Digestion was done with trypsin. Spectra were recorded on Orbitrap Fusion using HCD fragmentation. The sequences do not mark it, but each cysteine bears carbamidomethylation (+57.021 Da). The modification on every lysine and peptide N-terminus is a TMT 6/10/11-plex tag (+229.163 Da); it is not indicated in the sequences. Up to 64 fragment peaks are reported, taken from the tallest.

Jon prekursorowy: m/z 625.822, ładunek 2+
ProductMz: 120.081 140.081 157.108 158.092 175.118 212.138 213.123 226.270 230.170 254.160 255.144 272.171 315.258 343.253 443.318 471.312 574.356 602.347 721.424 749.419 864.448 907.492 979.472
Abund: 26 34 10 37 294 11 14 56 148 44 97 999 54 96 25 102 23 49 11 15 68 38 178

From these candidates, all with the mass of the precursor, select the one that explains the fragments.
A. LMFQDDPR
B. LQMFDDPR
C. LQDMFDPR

B, peptide LQMFDDPR. A count of matched b and y ions gives 6 for A, 8 for B and 6 for C.

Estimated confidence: 0.99
Fragment annotation: 175.118 (y1) | 272.171 (y2) | 343.253 (b1) | 471.312 (b2) | 602.347 (b3) | 749.419 (b4) | 864.448 (b5) | 979.472 (b6) | 157.108 (y1-H2O) | 158.092 (y1-NH3) | 254.160 (y2-H2O) | 255.144 (y2-NH3) | 315.258 (a1) | 443.318 (a2) | 574.356 (a3) | 721.424 (a4) | 120.081 (immonium F) | 230.170 (cleaved tag)